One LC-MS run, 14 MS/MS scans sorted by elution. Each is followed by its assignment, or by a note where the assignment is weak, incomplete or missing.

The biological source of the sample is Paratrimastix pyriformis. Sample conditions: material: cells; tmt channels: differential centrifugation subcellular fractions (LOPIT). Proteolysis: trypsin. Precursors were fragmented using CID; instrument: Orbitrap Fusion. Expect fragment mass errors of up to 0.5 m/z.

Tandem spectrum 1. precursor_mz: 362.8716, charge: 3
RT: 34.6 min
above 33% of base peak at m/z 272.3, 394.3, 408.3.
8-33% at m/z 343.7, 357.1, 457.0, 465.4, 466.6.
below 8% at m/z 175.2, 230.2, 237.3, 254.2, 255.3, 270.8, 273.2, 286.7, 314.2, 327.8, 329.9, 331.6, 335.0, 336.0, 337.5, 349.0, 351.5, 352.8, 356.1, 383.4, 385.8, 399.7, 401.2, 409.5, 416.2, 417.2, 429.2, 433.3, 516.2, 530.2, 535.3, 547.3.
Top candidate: unidentified

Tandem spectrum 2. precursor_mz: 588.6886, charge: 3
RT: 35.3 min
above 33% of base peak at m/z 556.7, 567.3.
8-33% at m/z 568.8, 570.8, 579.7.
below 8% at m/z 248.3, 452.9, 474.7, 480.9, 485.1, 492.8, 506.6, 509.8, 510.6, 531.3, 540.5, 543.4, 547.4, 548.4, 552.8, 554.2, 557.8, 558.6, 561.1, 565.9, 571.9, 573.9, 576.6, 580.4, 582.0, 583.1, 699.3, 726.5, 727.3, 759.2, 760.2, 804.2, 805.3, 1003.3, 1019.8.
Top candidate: none found

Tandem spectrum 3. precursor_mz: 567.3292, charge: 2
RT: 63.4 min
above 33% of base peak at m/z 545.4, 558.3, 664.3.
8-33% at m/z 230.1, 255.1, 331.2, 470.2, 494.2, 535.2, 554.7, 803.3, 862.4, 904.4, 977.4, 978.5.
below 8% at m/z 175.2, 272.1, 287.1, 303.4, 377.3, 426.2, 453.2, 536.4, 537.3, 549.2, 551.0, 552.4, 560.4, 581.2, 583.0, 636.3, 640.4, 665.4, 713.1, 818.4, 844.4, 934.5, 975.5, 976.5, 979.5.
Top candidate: [TMT6plex]-TYAVPTPR
P(correct): 0.80
Identified fragments: y1 +R 175.2, y2 +P 272.1, y4 +PT 470.2, y6 +AV 640.4, y7 +Y 803.3, b1 +[TMT6plex]-T 331.2, b2 +Y 494.2, b4 +AV 664.3, b6 +PT 862.4, y2-17 255.1, y4-17 453.2, b6-18 844.4, a3 537.3, a4 636.3, parent-18^2+ 558.3, b4 isotope 665.4

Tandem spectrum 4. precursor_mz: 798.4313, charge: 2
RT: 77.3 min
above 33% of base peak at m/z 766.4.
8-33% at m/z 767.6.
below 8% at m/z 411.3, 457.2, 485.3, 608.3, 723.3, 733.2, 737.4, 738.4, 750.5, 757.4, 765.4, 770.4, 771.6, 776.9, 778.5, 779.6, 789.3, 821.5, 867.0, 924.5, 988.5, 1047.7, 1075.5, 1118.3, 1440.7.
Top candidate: [TMT6plex]-SGM[Oxidation]PAALDMTK[TMT6plex]
P(correct): 0.90
Identified fragments: y3 +MTK[TMT6plex] 608.3, y8 1075.5, b8 988.5, parent-18^2+ 789.3

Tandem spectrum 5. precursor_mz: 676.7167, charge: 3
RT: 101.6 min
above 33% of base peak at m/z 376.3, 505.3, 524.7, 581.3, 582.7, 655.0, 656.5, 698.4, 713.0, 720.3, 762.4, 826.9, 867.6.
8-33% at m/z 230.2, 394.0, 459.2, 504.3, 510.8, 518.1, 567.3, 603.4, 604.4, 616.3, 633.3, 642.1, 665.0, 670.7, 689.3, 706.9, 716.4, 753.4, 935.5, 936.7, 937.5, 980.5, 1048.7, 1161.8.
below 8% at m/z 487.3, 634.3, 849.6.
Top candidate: [TMT6plex]-RPVTSFMIFSQEK[TMT6plex]
P(correct): 0.99
Identified fragments: y1 +K[TMT6plex] 376.3, y2 +E 505.3, y3 +Q 633.3, y4 +S 720.3, y5 +F 867.6, y6 +I 980.5, b6^2+ 459.2, b7 +M 1048.7, b7^2+ 524.7, b8 +I 1161.8, b8^2+ 581.3, b9^2+ +F 655.0, b10^2+ +S 698.4, b11^2+ +Q 762.4, b12^2+ +E 826.9, y2-18 487.3, y3-17 616.3, y5-18 849.6, b11-18^2+ or b5-17 753.4, y3 isotope 634.3

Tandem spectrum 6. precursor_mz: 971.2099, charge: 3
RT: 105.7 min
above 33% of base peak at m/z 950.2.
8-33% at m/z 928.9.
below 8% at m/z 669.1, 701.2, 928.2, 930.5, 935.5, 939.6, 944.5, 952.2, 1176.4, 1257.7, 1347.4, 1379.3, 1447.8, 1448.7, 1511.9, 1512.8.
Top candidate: [TMT6plex]-M[Oxidation]LAAQGLIK[TMT6plex]PISVNSSQM[Oxidation]IYTR
P(correct): 0.60
Identified fragments: y13 1511.9, b7 930.5, b9^2+ +IK[TMT6plex] 701.2, y13 isotope 1512.8

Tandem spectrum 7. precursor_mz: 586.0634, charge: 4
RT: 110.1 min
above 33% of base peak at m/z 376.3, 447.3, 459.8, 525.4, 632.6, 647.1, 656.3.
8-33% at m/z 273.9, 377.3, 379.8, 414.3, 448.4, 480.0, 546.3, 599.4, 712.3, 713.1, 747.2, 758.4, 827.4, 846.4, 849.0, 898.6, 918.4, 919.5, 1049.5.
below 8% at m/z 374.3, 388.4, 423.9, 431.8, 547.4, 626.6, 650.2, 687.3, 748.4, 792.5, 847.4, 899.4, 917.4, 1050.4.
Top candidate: [TMT6plex]-GLATDAC[Carbamidomethyl]MPYTSAAGVVAK[TMT6plex]
P(correct): 0.90
Identified fragments: y1 +K[TMT6plex] 376.3, y2 +A 447.3, y3 +V 546.3, y3^2+ 273.9, y11^2+ 647.1, y12^2+ +M 712.3, y13^2+ +C[Carbamidomethyl] 792.5, b5 687.3, b6 +A 758.4, b6^2+ 379.8, b7 +C[Carbamidomethyl] 918.4, b7^2+ 459.8, b8 +M 1049.5, b8^2+ 525.4, b15^2+ 849.0, b16^2+ +V 898.6, y1 isotope 377.3, y2 isotope 448.4, y3 isotope 547.4, b7 isotope 919.5, b8 isotope 1050.4

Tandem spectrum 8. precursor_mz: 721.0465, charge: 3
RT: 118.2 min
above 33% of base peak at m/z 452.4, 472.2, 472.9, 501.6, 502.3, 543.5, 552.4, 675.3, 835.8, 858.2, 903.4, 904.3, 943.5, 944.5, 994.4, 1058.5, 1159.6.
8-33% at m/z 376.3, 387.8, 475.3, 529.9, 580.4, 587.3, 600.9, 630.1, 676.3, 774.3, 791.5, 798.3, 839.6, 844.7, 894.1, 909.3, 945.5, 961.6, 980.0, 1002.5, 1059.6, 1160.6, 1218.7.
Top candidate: [TMT6plex]-M[Oxidation]GIQVEVTDPMQLEAVR
P(correct): 0.90
Identified fragments: y5 587.3, y8 +PMQ 943.5, y8^2+ 472.2, y9 +D 1058.5, y9^2+ 529.9, y10 +T 1159.6, y10^2+ 580.4, y11^2+ +V 630.1, b4 675.3, b5 +V 774.3, b5^2+ 387.8, b6 +E 903.4, b7 +V 1002.5, b8^2+ +T 552.4, b9 +D 1218.7, b13^2+ 844.7, b14^2+ +E 909.3, b16^2+ +AV 994.4, b8-18^2+ 543.5, b9-18^2+ 600.9, b4 isotope 676.3, b6 isotope 904.3, y9 isotope 1059.6, y10 isotope 1160.6

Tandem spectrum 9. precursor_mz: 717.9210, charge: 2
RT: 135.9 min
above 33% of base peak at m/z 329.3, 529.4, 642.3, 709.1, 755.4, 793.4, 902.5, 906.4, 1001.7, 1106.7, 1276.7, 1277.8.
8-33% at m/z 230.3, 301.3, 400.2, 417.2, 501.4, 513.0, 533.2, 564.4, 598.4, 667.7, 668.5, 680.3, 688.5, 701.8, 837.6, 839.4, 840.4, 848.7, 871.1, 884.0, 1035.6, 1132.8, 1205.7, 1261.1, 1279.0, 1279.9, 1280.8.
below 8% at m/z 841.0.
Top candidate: unidentified

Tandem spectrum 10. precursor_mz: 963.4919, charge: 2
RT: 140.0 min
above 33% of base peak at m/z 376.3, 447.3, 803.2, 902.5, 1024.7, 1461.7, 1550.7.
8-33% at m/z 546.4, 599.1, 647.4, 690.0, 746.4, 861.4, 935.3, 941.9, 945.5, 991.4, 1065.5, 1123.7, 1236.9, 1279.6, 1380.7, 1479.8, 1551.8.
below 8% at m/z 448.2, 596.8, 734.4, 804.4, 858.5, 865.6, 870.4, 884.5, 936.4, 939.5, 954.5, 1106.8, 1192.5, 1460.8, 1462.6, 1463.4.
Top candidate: no peptide assigned

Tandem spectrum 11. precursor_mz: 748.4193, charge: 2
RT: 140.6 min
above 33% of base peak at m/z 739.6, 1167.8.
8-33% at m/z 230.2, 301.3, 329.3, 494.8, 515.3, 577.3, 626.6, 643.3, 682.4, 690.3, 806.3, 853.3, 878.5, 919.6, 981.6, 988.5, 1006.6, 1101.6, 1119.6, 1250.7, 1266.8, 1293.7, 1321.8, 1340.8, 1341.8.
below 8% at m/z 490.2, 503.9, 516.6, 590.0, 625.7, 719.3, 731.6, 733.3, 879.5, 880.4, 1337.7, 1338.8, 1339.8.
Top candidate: [TMT6plex]-VWQYISLMAR
P(correct): 0.99
Identified fragments: y4 490.2, y5 +S 577.3, y6 +I 690.3, y7 +Y 853.3, y8 +Q 981.6, y9 +W 1167.8, b1 +[TMT6plex]-V 329.3, b2 +W 515.3, b3 +Q 643.3, b4 +Y 806.3, b5 +I 919.6, b6 +S 1006.6, b7 +L 1119.6, b8 +M 1250.7, b9 +A 1321.8, b6-18 988.5, b7-18 1101.6, a1 301.3, a9 1293.7, parent-18^2+ 739.6

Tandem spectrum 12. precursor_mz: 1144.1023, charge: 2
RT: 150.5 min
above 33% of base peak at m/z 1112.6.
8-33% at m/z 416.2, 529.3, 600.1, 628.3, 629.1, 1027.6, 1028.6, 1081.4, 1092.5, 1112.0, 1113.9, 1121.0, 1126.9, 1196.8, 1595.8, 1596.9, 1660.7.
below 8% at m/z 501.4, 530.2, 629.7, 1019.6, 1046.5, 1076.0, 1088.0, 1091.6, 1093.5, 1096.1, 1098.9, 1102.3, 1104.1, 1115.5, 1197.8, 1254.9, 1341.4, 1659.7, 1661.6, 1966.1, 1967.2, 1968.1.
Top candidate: [TMT6plex]-GELVPWGLDGLTGNIVDM[Oxidation]R
P(correct): 0.90
Identified fragments: y10 1091.6, y15 1659.7, b2 +[TMT6plex]-GE 416.2, b3 +L 529.3, b4 +V 628.3, b8 1081.4, b9 +D 1196.8, b17 1966.1, a3 501.4, b9 isotope 1197.8

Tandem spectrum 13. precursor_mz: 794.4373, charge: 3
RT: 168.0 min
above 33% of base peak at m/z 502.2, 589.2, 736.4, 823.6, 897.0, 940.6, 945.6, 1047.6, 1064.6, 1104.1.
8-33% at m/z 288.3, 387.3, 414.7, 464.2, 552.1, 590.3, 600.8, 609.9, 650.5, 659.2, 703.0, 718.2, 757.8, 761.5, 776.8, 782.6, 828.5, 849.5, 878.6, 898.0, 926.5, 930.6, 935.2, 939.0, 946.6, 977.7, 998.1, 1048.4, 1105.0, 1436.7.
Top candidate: [TMT6plex]-IIAAM[Oxidation]TVGTDVSQLFSDVIR
P(correct): 0.99
Identified fragments: y2 +IR 288.3, y3 +V 387.3, y4 +D 502.2, y5 +S 589.2, y6 +F 736.4, y7 +L 849.5, y8 +Q 977.7, y9 +S 1064.6, y13 1436.7, b7 945.6, b10^2+ +GTD 609.9, b11^2+ +V 659.2, b12^2+ +S 703.0, b14^2+ +QL 823.6, b15^2+ +F 897.0, b16^2+ +S 940.6, b17^2+ +D 998.1, b18^2+ +V 1047.6, b19^2+ +I 1104.1, b6-18 828.5, b10-18^2+ 600.8, b11-18^2+ 650.5, b13-18^2+ 757.8, y5 isotope 590.3, b7 isotope 946.6

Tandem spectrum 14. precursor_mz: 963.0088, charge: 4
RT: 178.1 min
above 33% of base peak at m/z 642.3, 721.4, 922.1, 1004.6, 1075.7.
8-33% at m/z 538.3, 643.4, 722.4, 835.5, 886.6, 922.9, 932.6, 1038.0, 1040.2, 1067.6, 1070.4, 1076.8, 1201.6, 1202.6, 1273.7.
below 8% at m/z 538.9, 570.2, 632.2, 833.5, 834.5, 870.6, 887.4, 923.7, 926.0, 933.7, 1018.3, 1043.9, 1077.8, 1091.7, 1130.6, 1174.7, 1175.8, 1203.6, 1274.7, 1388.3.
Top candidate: [Acetyl]-M[Oxidation]QPQVPQFGAMPQMAAAPVAAPVAGAVVPGSLPTFK[TMT6plex]
P(correct): 0.55
Identified fragments: y4 721.4, y5 +L 834.5, y8^2+ +PGS 538.3, y9 +V 1174.7, y10 +V 1273.7, y16^2+ 870.6, b5 642.3, b16^2+ 886.6, b17^2+ +A 922.1, b22-18^2+ 1130.6, b5 isotope 643.4, y4 isotope 722.4, y10 isotope 1274.7